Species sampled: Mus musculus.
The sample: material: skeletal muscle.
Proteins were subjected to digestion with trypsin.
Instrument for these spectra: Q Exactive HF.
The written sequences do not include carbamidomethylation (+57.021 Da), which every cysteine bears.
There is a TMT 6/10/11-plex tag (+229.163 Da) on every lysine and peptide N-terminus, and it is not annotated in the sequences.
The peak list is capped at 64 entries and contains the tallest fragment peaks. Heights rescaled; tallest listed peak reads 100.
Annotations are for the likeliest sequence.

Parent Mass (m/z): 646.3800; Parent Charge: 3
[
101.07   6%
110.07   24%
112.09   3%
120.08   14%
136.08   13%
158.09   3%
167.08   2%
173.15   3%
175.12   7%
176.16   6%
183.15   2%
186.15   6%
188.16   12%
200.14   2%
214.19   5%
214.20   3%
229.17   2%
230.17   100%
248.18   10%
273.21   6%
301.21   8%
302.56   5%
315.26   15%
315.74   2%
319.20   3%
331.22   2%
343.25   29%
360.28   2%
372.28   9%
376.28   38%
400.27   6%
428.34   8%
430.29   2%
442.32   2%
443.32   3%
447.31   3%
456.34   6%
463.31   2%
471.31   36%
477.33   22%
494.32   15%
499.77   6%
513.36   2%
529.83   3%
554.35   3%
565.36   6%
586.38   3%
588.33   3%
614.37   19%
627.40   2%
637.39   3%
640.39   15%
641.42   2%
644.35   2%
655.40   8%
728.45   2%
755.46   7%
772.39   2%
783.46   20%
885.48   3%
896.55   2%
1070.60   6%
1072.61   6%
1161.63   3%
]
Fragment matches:
m/z 376.28: y(1) +K
m/z 477.33: y(2) +T
m/z 640.39: y(3) +Y
m/z 343.25: b(1) +L
m/z 471.31: b(2) +Q
m/z 655.40: b(4) +PS
m/z 783.46: b(5) +Q
m/z 896.55: b(6) +L
m/z 1070.60: b(8) +SS
m/z 637.39: b(4)-H2O
m/z 315.26: a(1)
m/z 443.32: a(2)
m/z 627.40: a(4)
m/z 755.46: a(5)
m/z 101.07: imm(Q)
m/z 136.08: imm(Y)
m/z 230.17: intact tag
Match: LQPSQLSSNLYTK [very high]
Mods: only the fixed ones; Monoisotopic mass: 1936.1035 Da; Bonds covered: 9 of 12; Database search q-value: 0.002; Protein match: Sacsin (Sacs, Q9JLC8); Species: Mus musculus; Measured neutral mass: 1936.118 Da; Residues the ladder does not order: P3-S4, N9-L10